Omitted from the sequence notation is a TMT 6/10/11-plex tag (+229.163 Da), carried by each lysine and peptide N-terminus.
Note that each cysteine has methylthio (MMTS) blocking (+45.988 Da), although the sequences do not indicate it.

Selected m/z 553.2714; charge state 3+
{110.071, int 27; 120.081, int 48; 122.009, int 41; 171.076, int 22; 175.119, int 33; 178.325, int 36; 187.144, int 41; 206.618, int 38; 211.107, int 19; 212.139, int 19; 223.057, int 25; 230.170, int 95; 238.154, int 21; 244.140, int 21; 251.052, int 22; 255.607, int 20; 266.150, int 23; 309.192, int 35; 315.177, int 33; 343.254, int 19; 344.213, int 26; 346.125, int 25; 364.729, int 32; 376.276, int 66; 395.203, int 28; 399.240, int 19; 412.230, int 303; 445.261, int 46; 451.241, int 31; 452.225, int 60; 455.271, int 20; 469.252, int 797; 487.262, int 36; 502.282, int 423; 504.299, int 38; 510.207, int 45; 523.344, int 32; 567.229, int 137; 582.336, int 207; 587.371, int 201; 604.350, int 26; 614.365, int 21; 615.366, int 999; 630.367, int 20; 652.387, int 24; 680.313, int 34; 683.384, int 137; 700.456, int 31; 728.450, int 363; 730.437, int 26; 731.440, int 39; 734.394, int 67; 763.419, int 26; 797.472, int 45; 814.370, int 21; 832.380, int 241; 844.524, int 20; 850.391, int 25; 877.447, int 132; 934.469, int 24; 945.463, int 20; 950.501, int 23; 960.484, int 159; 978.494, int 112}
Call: NTGIICTIGPAS[Phospho]R (99%)
PTMs: phosphorylation on S12
Chemical formula: C63[13C]4H118N18[15N]O23PS2
Calculated mass: 1656.7932 Da
Share of listed intensity explained: 81%
Bond coverage: 10 of 12
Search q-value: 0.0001
Protein match: Pyruvate kinase PKM (Pkm, P52480)
Protein's organism: Mus musculus
Neutral mass: 1656.792 Da
Annotated peaks: 615.366 [b4], 469.252 [y5-98], 502.282 [b3], 728.450 [b5], 412.230 [y4-98], 832.380 [y8-98], 582.336 [y6-98], 587.371 [a4], 960.484 [b7-18], 683.384 [y7-98], 567.229 [y5], 877.447 [b6], 978.494 [b7], 230.170 [tag ion], 445.261 [b2], 510.207 [y4], 206.618 [y4-98^2], 680.313 [y6], 175.119 [y1], 315.177 [y3-98], 700.456 [a5], 344.213 [b1], 223.057 [int CT-28], 950.501 [a7], 251.052 [int CT], 244.140 [y2-98], 945.463 [y9-98], 255.607 [y4^2]

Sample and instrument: Sample origin: Mus musculus. Recorded for this sample: strain: C57BL/6J; material: quadriceps muscle; extract: TiO2 phosphopeptide enrichment (acetyl-lysine flow-through); sex: male; mixed groups: young, aged, aged + Corylin, pooled reference. The peptides result from digestion with trypsin. Mass spectrometer used: Orbitrap Fusion Lumos.